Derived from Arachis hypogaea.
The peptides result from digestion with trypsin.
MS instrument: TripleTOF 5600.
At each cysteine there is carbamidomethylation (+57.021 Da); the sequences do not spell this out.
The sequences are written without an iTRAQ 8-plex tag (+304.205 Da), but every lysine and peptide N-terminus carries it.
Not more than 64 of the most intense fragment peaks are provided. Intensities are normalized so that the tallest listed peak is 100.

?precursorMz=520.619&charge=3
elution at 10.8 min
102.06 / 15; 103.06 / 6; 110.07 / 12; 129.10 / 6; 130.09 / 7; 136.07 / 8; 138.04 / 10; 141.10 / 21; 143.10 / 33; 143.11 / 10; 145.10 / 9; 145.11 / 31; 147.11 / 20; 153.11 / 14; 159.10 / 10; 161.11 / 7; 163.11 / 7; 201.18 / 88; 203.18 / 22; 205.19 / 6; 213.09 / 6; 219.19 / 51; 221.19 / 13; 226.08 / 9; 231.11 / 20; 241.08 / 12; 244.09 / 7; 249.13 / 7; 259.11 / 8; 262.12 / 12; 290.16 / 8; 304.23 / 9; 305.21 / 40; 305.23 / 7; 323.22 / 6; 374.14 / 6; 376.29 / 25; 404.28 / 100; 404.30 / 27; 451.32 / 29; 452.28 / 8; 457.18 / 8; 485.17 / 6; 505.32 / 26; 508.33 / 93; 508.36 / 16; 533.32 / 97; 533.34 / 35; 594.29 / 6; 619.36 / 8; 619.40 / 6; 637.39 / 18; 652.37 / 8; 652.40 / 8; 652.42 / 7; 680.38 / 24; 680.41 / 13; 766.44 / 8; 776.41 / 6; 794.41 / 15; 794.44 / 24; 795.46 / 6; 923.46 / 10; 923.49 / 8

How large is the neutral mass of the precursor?
With 1.00728 as the proton mass, (m/z − 1.00728) × 3 = 1558.835 Da.

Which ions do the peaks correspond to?
y1 451.32; y2 508.33; y3 637.39; y4 766.44; b1 404.28; b2 533.32; b3 680.41; b4 794.44; b5 923.49; a1 376.29; a2 505.32; a3 652.40; immonium E 102.06

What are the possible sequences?
VEFNEEGK
Probability: 0.99
Other possibilities: none found